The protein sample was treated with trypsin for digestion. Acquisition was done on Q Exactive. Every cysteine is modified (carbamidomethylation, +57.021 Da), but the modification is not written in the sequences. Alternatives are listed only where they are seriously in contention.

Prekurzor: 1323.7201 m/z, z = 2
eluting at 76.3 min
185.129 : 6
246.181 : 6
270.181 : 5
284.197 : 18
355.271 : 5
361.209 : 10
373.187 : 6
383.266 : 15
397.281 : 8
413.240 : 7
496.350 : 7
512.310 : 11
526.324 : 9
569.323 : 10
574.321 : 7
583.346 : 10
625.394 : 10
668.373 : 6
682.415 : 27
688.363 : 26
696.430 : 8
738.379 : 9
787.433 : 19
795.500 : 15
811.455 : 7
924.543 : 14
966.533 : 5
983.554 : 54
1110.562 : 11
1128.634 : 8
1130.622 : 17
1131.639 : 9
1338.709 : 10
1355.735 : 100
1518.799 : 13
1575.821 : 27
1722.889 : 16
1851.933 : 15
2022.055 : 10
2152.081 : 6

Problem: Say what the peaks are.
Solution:
185.129  b2
246.181  y2
270.181  AVV internal
284.197  b3
355.271  a4
361.209  y3
373.187  PQF internal
383.266  b4
413.240  LEGI internal
496.350  b5
574.321  y5
625.394  b6
668.373  PQFPVV internal
682.415  b7
688.363  y6
787.433  y7
795.500  b8
924.543  b9
966.533  y9-NH3
983.554  y9
1128.634  b11
1130.622  y10
1131.639  y10 isotope
1338.709  y12-NH3
1355.735  y12
1518.799  y13
1575.821  y14
1722.889  y15
1851.933  y16
2022.055  y18

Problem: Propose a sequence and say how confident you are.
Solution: LAVVLEGIEFGYPQFPVVNNVDVK (confidence 0.99)